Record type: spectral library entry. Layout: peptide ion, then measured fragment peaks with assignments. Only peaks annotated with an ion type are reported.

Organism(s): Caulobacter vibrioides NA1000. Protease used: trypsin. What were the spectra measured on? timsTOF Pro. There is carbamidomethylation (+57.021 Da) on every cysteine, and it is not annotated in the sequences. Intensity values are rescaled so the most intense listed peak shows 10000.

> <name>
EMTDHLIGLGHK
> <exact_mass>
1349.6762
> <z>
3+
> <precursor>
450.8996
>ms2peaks
peak 336.133 1086 internal-TDH-H2O
peak 341.196 3892 y3
peak 354.143 2805 internal-TDH
peak 437.764 3191 y8 2+
peak 449.210 814 b8 2+
peak 485.178 1041 internal-MTDH
peak 495.282 1154 y9 2+
peak 511.301 10000 y5
peak 545.794 339 y10 2+
peak 596.212 7690 b5-H2O
peak 614.216 1222 b5
peak 624.374 3755 y6
peak 709.298 2104 b6-H2O
peak 727.310 656 b6
peak 737.474 792 y7
peak 1049.512 407 b10-H2O
$$$$
Certainty: 0.99

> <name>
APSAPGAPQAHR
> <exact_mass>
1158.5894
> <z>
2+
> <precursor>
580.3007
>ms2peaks
peak 256.130 224 b3
peak 297.158 187 internal-APQ
peak 309.154 627 b4-H2O
peak 312.178 231 y2
peak 327.165 2407 b4
peak 452.741 370 y9 2+
peak 487.255 257 y10-H2O 2+
peak 552.281 286 b7
peak 571.295 715 parent-H2O 2+
peak 571.788 187 parent-NH3 2+
peak 608.325 1660 y5
peak 679.360 180 y6
peak 736.390 986 y7
peak 833.440 10000 y8
peak 904.477 139 y9
peak 991.512 1426 y10
peak 1088.558 1949 y11
peak 1159.592 4961 parent
$$$$
Certainty: 0.99

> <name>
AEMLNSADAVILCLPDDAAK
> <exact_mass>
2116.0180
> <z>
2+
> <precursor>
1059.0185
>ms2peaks
peak 218.147 373 y2
peak 332.125 486 b3
peak 445.204 482 b4
peak 519.250 932 y5
peak 542.222 218 b5-NH3
peak 559.250 409 b5
peak 599.263 200 y6-NH3
peak 599.310 232 y11-NH3 2+
peak 616.291 5596 y6
peak 628.271 259 b6-H2O
peak 629.264 186 b6-NH3
peak 646.291 255 b6
peak 717.323 1000 b7
peak 729.381 2328 y7
peak 815.322 223 b8-NH3
peak 832.343 754 b8
peak 885.367 814 b9-H2O
peak 889.404 2255 y8
peak 903.392 728 b9
peak 985.450 250 y9-NH3
peak 1002.456 1522 b10
peak 1002.492 4224 y9
peak 1097.519 368 b11-H2O
peak 1115.541 595 b11
peak 1115.578 2186 y10
peak 1211.619 195 b12-NH3
peak 1214.666 700 y11
peak 1228.611 627 b12
peak 1400.694 827 y13
peak 1484.725 246 b14-NH3
peak 2117.021 10000 parent
$$$$
Certainty: 0.99

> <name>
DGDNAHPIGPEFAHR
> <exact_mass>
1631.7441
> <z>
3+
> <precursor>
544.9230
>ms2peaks
peak 265.644 854 y4 2+
peak 270.068 635 b3-H2O
peak 378.694 1361 y6 2+
peak 383.212 1768 y3
peak 407.205 1648 y7 2+
peak 445.169 556 a5
peak 473.172 784 b5
peak 506.580 1371 y14 3+
peak 530.283 9194 y4
peak 539.254 1996 parent-NH3 3+
peak 571.793 2145 y10-H2O 2+
peak 580.798 2313 y10 2+
peak 592.214 1748 b6-H2O
peak 610.219 1797 b6
peak 641.308 725 y5-H2O
peak 659.326 2264 y5
peak 661.288 646 b13 2+
peak 664.334 784 y12-H2O 2+
peak 673.341 2135 y12 2+
peak 756.382 1549 y6
peak 759.355 596 y14 2+
peak 802.340 814 b8-H2O
peak 813.398 5601 y7
peak 820.354 1033 b8
peak 877.379 3804 b9
peak 1023.538 10000 y9
peak 1103.487 556 b11
peak 1160.615 3406 y10
peak 1460.706 3357 y13
peak 1632.743 2303 parent
$$$$
Certainty: 0.99

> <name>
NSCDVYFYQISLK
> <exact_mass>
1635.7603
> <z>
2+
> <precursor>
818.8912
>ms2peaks
peak 477.146 4099 b4
peak 571.345 2252 y5-NH3
peak 576.203 2612 b5
peak 588.373 8110 y5
peak 718.349 1847 y11 2+
peak 739.277 1261 b6
peak 751.436 2703 y6
peak 881.467 1937 y7-NH3
peak 898.501 6216 y7
peak 1061.568 10000 y8
$$$$
Certainty: 0.99